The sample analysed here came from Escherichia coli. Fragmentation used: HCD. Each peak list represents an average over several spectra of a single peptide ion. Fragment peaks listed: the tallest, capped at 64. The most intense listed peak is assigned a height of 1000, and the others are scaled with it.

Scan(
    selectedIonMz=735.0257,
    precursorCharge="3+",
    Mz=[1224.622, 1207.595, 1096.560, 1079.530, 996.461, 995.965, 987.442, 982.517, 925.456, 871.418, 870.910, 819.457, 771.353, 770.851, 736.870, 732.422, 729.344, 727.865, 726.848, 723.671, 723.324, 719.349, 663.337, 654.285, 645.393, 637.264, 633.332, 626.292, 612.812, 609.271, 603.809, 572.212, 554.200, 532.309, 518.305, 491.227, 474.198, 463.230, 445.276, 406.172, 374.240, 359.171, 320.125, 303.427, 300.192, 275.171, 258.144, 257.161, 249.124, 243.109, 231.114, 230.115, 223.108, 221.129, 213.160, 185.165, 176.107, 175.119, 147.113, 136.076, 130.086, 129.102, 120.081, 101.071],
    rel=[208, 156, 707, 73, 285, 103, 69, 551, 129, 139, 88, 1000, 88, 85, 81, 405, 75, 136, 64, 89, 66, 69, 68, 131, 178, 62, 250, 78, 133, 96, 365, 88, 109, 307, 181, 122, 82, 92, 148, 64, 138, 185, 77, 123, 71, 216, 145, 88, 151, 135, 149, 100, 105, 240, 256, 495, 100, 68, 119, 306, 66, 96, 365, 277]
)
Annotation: y1 = 175.119 | y5 = 518.305 | y6 = 633.332 | y14++ = 770.851 | y16++ = 870.910 | y18++ = 995.965 | b2 = 213.160 | b3 = 300.192 | y18-NH3++ = 987.442 | a2 = 185.165 | parent-NH3+++ = 729.344 | internal GKA = 257.161 | imm(Y) = 136.076 | y14++ iso1 = 771.353 | y16++ iso1 = 871.418
Candidate: IVSYSINDNTNSYVN[+0.9840]SGKAR
Certainty: confident, 99%
PTMs: deamidation on N15
Formula: C93H147N27O35
Monoisotopic mass: 2202.0553 Da
Intensity explained: 21%
Order not shown by the fragments: I1-V2, S5-I6, N7-V14, S16-A19